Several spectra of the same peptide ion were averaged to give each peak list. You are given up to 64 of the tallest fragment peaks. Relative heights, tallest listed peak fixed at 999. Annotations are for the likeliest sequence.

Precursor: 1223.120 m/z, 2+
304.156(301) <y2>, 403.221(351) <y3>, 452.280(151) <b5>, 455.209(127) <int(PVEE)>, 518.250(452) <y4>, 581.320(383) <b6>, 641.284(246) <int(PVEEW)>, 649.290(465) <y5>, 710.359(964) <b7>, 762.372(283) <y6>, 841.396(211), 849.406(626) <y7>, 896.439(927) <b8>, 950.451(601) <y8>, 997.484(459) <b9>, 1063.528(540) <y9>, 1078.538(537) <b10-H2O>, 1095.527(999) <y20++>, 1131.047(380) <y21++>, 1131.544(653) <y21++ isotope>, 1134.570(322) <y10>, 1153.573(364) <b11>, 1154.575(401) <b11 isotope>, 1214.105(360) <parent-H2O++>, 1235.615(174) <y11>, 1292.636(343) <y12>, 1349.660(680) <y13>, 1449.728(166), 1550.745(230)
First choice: LAAPVEEWTVGGTALTSLMDVER
Est. probability: 0.99
Runners-up: none in contention
Elemental formula: C107H173N27O36S
Share of listed intensity explained: 95%
Order not fixed by the main ion series: L1-A2, P4-V5, E22-R23

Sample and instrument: Sampled organism(s): Zea mays. Fragmentation used: CID.